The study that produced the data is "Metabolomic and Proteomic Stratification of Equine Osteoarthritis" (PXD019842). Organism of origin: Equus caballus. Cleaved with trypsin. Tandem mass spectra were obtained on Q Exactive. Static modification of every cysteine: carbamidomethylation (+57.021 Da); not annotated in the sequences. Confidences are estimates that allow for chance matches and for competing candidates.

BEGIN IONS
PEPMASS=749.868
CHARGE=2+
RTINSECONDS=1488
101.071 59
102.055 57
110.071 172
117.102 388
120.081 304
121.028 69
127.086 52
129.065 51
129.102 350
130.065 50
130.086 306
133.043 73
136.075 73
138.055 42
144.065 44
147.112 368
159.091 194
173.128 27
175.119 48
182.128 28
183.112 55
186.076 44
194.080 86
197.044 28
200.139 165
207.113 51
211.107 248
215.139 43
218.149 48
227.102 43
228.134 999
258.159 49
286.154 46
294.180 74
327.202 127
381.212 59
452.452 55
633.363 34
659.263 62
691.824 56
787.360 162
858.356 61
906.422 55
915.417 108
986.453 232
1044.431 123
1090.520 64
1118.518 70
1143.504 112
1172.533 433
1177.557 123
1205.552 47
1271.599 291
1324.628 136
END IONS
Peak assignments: y1 = 147.112, y2 = 294.180, y3 = 381.212, y7 = 787.360, y8 = 915.417, y9 = 986.453, y10 = 1172.533, y11 = 1271.599, b2 = 228.134, b3 = 327.202, b10 = 1118.518, b11 = 1205.552, y1-H2O = 129.102, y1-NH3 = 130.086, y12-NH3++ = 691.824, b2-NH3 = 211.107, a2 = 200.139, a10 = 1090.520, a11 = 1177.557, VW-CO internal = 258.159, VW internal = 286.154, immonium Q = 101.071, immonium F = 120.081, immonium W = 159.091
Putative peptide: VQVWAQPTGESFK, carrying a sodium ion in place of a proton (+21.982 Da) at an undetermined site, probability 0.90
Protein: Alpha-2-HS-glycoprotein (AHSG, A0A5F5Q0V8)
Organism: Equus caballus